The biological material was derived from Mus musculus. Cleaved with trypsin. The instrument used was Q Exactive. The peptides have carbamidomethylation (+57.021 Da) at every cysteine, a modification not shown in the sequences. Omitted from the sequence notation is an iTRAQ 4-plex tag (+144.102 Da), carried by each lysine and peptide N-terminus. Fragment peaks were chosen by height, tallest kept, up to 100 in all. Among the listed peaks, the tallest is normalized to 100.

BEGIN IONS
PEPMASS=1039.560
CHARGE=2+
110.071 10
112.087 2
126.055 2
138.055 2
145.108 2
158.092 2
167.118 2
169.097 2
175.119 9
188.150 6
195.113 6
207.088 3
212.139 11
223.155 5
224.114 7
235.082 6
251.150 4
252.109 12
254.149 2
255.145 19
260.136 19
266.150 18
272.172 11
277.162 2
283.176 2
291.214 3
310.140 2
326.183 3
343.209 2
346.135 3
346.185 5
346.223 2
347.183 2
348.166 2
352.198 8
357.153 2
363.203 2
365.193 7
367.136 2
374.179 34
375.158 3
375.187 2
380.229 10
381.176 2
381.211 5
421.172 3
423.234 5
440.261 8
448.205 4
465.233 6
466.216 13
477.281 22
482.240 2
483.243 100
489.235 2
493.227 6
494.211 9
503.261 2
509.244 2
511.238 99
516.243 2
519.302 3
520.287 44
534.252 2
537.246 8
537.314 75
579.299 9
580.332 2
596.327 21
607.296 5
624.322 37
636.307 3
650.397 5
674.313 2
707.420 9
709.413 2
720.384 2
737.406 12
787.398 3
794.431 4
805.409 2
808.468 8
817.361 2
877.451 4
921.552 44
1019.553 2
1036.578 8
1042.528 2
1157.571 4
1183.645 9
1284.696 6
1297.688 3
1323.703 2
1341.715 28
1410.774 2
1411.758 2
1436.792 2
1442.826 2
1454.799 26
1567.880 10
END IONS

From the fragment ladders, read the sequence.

Precursor record: m/z 1039.560 | charge 2+ | neutral mass 2077.105 Da.

y fragments, read from the C-terminus, starting with one water and one proton (19.018):
y1 175.119: +156.101 = R
y2 272.172: +97.053 = P
y3 343.209: +71.037 = A
y4 440.261: +97.052 = P
y5 537.314: +97.053 = P
y6 650.397: +113.083 = L/I
y7 707.420: +57.023 = G
y8 808.468: +101.048 = T
y9 921.552: +113.084 = L/I
y10 1036.578: +115.026 = D
y11 1183.645: +147.067 = F
y12 1284.696: +101.051 = T
y13 1341.715: +57.019 = G
y14 1454.799: +113.084 = L/I
y15 1567.880: +113.081 = L/I
Beyond the last y ion, up to the whole peptide (MH+): 510.23 = an unread stretch

b ladder (N-terminus first), start = proton (1.007):
b1 260.136: +259.129 = D with the terminal +144.10
b2 374.179: +114.043 = N
b3 511.238: +137.059 = H
b4 624.322: +113.084 = L/I
b5 737.406: +113.084 = L/I
b6 794.431: +57.025 = G
b(n) 1157.571: +363.140 = an unread stretch

The matching sequence is DNHLLGTFDLTGIPPAPR, which has a calculated mass of 2077.108 Da. The mass differences alone cannot distinguish L from I.

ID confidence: 0.99
Peak assignments:
- 483.243: a3+
- 511.238: b3+
- 537.314: y5+
- 921.552: y9+
- 520.287: y5-NH3+
- 624.322: b4+
- 374.179: b2+
- 1341.715: y13+
- 1454.799: y14+
- 596.327: a4+
- 260.136: b1+
- 255.145: y2-NH3+
- 266.150: int. PPA
- 252.109: int. NH
- 737.406: b5+
- 272.172: y2+
- 110.071: Imm-H
- 1567.880: y15+
- 707.420: y7+
- 175.119: y1+
- 1183.645: y11+
- 494.211: b3-NH3+
- 1036.578: y10+
- 808.468: y8+
- 440.261: y4+
- 224.114: int. NH-CO
- 365.193: int. NHL
- 1284.696: y12+
- 195.113: int. PP
- 493.227: b3-H2O+
- 346.185: a2+
- 650.397: y6+
- 223.155: int. HL-CO
- 423.234: y4-NH3+
- 607.296: b4-NH3+
- 1157.571: b9+
- 251.150: int. HL
- 794.431: b6+
- 421.172: int. GTFD
- 326.183: y3-NH3+
- 1323.703: y13-H2O+
- 1436.792: y14-H2O+
- 1019.553: y10-NH3+
- 158.092: y1-NH3+
- 363.203: int. PPAP
- 343.209: y3+
- 709.413: a5+
- 720.384: b5-NH3+
- 145.108: tag ion
- 169.097: int. PA
- 167.118: int. PP-CO
- 112.087: Imm-R-NH3
- 357.153: b2-NH3+